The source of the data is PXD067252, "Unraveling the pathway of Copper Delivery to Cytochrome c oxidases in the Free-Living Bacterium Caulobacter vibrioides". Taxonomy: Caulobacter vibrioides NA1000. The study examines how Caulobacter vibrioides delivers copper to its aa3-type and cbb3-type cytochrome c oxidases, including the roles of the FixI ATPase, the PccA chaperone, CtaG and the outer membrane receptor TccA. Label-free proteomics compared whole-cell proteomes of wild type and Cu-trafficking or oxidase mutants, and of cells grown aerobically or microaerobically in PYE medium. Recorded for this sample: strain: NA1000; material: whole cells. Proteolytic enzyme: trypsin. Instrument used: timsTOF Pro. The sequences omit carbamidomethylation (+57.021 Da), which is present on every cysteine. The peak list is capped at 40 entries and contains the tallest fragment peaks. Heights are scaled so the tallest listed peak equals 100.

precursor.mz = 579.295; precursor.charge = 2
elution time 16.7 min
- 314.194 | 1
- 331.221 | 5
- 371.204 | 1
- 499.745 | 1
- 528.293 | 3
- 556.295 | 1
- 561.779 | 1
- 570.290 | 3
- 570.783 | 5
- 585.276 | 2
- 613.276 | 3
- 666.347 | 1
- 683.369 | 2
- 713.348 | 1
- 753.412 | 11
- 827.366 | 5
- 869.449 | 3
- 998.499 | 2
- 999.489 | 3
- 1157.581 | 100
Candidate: AAFDAHVDRR (0.90)
Chemical formula: C49H76N18O15
Calculated monoisotopic mass: 1156.5738 Da
Share of listed intensity explained: 92%
Backbone bonds with an ion: 3 of 9
From protein: DUF2939 domain-containing protein (CCNA_00039, A0A0H3C4C3)
Location: 46-55
Protein's organism: Caulobacter vibrioides
Measured neutral mass: 1156.575 Da
Stretches of unproven order: A1-D4, A5-H6, V7-D8
Peak identities: 314.19: y(2)-NH3+; 331.22: y(2)+; 371.20: internal-VDR; 499.75: y(8)-NH3++; 528.29: y(4)-NH3+; 570.29: p-H2O++; 570.78: p-NH3++; 585.28: a(6)+; 613.28: b(6)+; 753.41: y(6)+; 827.37: b(8)+; 998.50: y(8)-NH3+; 1157.58: p+